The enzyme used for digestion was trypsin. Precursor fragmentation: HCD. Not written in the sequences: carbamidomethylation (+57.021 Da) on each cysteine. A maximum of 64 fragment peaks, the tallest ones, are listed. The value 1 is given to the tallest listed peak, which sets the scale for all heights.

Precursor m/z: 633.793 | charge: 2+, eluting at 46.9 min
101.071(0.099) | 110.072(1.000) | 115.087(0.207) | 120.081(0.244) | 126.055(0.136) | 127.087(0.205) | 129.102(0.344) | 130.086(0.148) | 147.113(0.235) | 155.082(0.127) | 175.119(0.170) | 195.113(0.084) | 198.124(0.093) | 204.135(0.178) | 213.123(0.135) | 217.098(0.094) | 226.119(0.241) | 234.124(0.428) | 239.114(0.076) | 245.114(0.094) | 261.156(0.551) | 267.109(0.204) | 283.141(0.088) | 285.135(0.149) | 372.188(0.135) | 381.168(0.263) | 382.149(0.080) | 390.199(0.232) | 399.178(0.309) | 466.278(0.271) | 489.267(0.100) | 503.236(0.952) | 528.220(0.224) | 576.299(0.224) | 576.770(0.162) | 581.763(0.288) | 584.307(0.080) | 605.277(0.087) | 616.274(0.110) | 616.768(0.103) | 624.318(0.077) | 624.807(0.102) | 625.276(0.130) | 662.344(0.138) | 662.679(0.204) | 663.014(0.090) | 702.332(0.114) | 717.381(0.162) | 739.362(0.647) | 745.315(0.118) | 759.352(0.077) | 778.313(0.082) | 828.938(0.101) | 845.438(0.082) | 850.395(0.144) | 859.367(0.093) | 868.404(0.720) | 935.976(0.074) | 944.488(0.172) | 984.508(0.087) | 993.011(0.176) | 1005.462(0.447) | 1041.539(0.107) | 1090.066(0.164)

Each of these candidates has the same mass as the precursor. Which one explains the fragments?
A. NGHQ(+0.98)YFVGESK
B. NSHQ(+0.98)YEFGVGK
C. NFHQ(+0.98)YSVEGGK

Candidate C.

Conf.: 99%
Fragment ions: 110.07 imm H, 120.08 imm F, 129.10 y1-H2O, 130.09 y1-NH3, 147.11 y1, 204.14 y2, 234.12 a2, 239.11 internal HQ(+0.98)-CO, 261.16 y3, 267.11 internal HQ(+0.98), 285.14 internal FH, 372.19 y4-H2O, 381.17 b3-H2O, 382.15 b3-NH3, 390.20 y4, 399.18 b3, 489.27 y5, 503.24 y9^2+, 528.22 b4, 576.30 y6, 576.77 y10^2+, 625.28 p-NH3^2+, 739.36 y7, 778.31 b6, 850.40 y8-H2O, 859.37 b7-H2O, 868.40 y8, 1005.46 y9